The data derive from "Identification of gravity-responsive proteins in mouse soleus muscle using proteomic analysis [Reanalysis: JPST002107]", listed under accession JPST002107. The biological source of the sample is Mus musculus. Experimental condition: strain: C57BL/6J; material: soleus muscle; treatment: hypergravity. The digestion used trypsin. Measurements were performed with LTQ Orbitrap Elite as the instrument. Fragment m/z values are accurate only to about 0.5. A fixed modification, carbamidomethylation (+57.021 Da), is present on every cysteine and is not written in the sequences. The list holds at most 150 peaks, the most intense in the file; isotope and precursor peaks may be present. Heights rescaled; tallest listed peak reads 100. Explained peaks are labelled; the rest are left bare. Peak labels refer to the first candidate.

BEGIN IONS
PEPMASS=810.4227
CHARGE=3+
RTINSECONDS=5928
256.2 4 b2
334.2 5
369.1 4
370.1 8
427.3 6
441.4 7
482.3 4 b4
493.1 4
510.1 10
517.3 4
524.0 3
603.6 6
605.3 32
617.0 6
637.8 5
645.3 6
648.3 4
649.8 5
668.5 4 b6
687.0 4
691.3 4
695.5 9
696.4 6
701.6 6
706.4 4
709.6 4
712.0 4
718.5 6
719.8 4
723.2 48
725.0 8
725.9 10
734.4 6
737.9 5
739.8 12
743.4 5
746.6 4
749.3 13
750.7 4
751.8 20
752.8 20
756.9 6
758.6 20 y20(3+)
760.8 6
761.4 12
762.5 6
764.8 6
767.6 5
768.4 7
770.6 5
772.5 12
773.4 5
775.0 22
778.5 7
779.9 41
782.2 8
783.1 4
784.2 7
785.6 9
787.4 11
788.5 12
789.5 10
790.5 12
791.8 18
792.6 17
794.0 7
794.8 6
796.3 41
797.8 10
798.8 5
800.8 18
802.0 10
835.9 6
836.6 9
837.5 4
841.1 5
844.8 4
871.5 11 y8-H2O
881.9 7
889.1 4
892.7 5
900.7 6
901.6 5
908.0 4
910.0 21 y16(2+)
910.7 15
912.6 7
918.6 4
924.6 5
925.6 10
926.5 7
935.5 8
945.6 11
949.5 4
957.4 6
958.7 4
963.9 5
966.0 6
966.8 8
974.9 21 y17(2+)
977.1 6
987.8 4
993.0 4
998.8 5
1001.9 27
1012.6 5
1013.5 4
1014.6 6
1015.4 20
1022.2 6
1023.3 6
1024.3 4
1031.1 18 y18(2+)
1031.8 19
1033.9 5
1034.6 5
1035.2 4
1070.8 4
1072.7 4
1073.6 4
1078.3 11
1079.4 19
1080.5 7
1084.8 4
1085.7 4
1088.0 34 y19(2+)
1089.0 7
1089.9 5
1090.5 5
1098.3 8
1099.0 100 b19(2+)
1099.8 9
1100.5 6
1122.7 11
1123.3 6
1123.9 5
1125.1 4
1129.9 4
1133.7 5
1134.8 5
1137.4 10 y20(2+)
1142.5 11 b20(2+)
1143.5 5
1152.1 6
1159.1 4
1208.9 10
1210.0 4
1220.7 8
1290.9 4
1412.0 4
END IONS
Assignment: (carb)-LVILEGELERSEERAEVAESK
ID confidence: 80%